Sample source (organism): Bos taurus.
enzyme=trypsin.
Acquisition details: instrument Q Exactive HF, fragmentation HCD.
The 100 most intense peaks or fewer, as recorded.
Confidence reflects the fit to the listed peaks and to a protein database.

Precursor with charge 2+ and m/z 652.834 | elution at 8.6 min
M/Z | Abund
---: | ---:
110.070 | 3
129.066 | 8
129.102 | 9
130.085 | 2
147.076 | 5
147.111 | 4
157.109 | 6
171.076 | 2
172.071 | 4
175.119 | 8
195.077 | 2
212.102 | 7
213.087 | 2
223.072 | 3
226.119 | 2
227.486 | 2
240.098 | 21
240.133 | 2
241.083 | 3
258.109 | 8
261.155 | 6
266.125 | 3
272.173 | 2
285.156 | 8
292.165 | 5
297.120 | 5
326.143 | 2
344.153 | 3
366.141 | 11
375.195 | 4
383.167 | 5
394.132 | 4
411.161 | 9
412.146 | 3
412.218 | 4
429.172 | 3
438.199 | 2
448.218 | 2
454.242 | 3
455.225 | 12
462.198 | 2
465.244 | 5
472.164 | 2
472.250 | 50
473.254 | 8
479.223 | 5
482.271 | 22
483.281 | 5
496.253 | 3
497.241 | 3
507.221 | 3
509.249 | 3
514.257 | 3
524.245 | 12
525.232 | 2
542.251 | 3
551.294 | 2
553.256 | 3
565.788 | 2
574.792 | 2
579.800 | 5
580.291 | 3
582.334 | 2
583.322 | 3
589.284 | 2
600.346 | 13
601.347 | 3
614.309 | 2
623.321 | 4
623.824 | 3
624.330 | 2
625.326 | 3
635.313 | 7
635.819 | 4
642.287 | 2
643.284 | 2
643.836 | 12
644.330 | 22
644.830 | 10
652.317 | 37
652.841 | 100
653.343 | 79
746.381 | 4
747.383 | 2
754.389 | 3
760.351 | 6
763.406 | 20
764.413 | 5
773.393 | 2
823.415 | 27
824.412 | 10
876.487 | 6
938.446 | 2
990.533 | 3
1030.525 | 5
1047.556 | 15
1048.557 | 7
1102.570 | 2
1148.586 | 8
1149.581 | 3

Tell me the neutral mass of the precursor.
(m/z − 1.00728) × 2 = 1303.653 Da.

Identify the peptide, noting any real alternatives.
#1 EQGNIYKPNNK - 99%

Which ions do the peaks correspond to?
147.11 = y1 | 261.16 = y2 | 375.20 = y3 | 472.25 = y4 | 600.35 = y5 | 763.41 = y6 | 876.49 = y7 | 990.53 = y8 | 1047.56 = y9 | 258.11 = b2 | 429.17 = b4 | 542.25 = b5 | 129.10 = y1-H2O | 130.09 = y1-NH3 | 454.24 = y4-H2O | 455.23 = y4-NH3 | 583.32 = y5-NH3 | 292.17 = y5-NH3(2+) | 746.38 = y6-NH3 | 1030.53 = y9-NH3 | 579.80 = y10-NH3(2+) | 240.10 = b2-H2O | 241.08 = b2-NH3 | 297.12 = b3-H2O | 411.16 = b4-H2O | 412.15 = b4-NH3 | 524.25 = b5-H2O | 525.23 = b5-NH3 | 514.26 = a5 | 172.07 = int. GN | 212.10 = int. PN | 285.16 = int. GNI | 326.14 = int. PNN | 448.22 = int. GNIY | 473.25 = y4 M+1 | 601.35 = y5 M+1 | 747.38 = y6-NH3 M+1 | 764.41 = y6 M+1 | 1048.56 = y9 M+1

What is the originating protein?
Caveolin-1 (CAV1, P79132), residues 20 to 30.

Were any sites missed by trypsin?
No.